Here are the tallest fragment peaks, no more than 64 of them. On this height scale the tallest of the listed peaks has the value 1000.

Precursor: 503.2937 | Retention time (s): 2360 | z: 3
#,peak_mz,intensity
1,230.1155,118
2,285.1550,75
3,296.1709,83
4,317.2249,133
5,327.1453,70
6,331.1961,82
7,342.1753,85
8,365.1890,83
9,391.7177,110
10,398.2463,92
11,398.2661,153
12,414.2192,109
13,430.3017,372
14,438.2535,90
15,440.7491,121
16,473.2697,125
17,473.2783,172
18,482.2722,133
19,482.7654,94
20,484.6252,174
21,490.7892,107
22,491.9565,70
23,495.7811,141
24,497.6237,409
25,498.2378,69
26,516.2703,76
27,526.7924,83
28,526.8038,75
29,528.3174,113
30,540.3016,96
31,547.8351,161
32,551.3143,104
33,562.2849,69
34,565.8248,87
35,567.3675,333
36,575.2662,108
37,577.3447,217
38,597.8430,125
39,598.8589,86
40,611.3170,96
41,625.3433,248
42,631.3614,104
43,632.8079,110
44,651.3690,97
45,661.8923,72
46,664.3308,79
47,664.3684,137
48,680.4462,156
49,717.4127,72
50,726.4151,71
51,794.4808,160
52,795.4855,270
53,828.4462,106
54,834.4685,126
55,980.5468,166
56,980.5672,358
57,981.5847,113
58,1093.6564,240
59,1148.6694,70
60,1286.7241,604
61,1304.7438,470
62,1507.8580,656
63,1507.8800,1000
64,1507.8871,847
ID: GKQTLWNLHLGIK [high]
Modifications: none
Elemental formula: C70H114N20O17
Error: -5.2 ppm
Matched intensity: 38%
Cleavages seen: 8 of 12
Order not shown by the fragments: G1-K2, L10-K13
Peak annotations: b3-H2O 296.1709, y4 430.3017, y8-NH3++ 482.2722, y8++ 490.7892, precursor-NH3+++ 497.6237, b5 528.3174, y5 567.3675, y10++ 597.8430, y11++ 661.8923, y6 680.4462, y12-NH3++ 717.4127, y7 794.4808, b7 828.4462, y8 980.5672, y9 1093.6564, y11-H2O 1304.7438, precursor 1507.8800

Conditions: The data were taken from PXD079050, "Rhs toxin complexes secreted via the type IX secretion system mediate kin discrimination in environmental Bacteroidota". Source species: Chryseobacterium nematophagum. The sample: material: culture supernatant (secreted proteins); genotype: wild type; time: overnight culture; extract: TCA precipitation. Peptides were produced with trypsin as the protease. The instrument in this experiment was timsTOF HT.